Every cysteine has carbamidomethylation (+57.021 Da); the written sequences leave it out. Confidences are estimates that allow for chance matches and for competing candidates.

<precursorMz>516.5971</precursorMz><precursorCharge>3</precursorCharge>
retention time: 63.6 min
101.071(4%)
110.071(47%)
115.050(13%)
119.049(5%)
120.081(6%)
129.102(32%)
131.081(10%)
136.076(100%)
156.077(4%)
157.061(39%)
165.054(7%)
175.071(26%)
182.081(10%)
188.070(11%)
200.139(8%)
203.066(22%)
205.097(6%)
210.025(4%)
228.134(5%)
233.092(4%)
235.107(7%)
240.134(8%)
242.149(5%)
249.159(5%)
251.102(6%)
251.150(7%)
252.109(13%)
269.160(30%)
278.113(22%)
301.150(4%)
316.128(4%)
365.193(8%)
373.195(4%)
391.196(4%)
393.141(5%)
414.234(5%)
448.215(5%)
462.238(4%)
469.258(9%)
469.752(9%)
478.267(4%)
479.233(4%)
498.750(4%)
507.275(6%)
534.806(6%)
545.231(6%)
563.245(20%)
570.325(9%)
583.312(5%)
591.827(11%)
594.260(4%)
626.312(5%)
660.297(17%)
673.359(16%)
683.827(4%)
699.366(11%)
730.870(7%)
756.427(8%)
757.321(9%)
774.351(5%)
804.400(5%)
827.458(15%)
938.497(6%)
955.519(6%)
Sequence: SDYNIQKESTLHL, 0.90
Modified residues: none
Cleavages seen: 10 of 12
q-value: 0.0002
Precursor neutral mass: 1546.769 Da
Stretches of unproven order: T10-L11, H12-L13
Assignments: 101.071 immonium Q, 110.071 immonium H, 136.076 immonium Y, 175.071 a2, 200.139 NI-28 internal, 203.066 b2, 228.134 NI internal, 242.149 y4^2, 251.150 y2-18, 269.160 y2, 278.113 YN internal, 393.141 DYN internal, 414.234 y7^2, 469.258 y8-18^2, 469.752 y8-17^2, 478.267 y8^2, 534.806 y9^2, 570.325 y5, 583.312 y10-17^2, 591.827 y10^2, 673.359 y11^2, 699.366 y6, 730.870 y12^2, 827.458 y7, 938.497 y8-17, 955.519 y8
Probably mixed in: DFKGDPIGGHINNY (3+, m/z 516.25): 182.081 y1, 391.196 b3, 448.215 b4, 563.245 b5, 660.297 b6, 774.351 y7

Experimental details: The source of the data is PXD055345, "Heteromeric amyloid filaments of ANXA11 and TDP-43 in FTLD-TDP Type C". This sample is of Homo sapiens origin. Sample details: material: prefrontal cortex, sarkosyl-insoluble filament extract; clinical group: FTLD-TDP type C; extract: sarkosyl-insoluble, chymotrypsin digest; fraction: 2. The protease here was chymotrypsin. Precursors were fragmented using HCD; instrument: Q Exactive Plus.